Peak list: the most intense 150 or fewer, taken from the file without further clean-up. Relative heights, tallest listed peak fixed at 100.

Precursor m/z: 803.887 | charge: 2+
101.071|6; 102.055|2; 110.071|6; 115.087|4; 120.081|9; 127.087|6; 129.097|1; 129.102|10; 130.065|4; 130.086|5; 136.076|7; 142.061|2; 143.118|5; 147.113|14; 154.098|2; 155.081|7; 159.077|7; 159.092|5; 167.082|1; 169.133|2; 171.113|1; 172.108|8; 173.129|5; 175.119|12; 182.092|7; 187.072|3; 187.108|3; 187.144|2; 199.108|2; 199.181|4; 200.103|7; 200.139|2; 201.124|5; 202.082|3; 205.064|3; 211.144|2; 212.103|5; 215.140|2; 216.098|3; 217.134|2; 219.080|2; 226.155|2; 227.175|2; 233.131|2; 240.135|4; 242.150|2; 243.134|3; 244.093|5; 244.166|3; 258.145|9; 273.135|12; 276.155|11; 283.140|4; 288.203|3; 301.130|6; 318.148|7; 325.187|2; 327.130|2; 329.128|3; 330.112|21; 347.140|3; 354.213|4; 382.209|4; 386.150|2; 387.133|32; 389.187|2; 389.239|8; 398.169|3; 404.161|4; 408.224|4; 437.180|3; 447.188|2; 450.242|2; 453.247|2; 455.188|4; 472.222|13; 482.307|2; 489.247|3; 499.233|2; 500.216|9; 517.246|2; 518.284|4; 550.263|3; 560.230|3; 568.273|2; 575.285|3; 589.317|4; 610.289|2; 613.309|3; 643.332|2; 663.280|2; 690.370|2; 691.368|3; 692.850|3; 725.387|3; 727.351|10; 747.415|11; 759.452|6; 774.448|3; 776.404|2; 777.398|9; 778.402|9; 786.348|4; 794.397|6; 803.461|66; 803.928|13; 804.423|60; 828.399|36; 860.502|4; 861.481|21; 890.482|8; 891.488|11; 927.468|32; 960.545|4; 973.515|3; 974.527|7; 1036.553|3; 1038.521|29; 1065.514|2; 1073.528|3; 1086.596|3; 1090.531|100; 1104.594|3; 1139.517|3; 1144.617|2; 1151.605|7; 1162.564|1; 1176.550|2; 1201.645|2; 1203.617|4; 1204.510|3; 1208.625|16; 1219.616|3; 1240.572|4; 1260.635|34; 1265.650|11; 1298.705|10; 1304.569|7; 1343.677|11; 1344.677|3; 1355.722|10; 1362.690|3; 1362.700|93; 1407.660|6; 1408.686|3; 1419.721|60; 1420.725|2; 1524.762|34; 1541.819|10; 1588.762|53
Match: QAM[Oxidation]GIYVTNYQFR - 0.99
PTMs: oxidation on M3
Chemical formula: C72H107N19O21S
Calculated monoisotopic mass: 1605.7610 Da
Intensity explained: 30%
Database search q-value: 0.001
What each peak is:
175.119 y1
450.242 y3
613.309 y4
727.351 y5
828.399 y6
927.468 y7
1090.531 y8
1203.617 y9
1260.635 y10
1407.660 y11
200.103 b2
347.140 b3
404.161 b4
517.246 b5
1343.677 y11-CH4SO
182.092 b2-H2O
283.140 b3-CH4SO
329.128 b3-H2O
330.112 b3-NH3
386.150 b4-H2O
387.133 b4-NH3
453.247 b5-CH4SO
499.233 b5-H2O
500.216 b5-NH3
663.280 b6-NH3
1139.517 b10-H2O
101.071 a1
172.108 a2
489.247 a5
318.148 internal-M[Oxidation]GI
389.187 internal-AM[Oxidation]GI
120.081 immonium F
136.076 immonium Y
1344.677 y11-CH4SO+i

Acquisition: The specimen is from Nicotiana benthamiana. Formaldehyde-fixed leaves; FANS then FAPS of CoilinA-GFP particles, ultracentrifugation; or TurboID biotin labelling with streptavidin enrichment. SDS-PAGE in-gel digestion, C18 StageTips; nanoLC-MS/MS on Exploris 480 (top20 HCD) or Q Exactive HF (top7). Protease used: trypsin. Peaks come from MaxQuant's processed lists, in which most multiply charged fragments are given as 1+.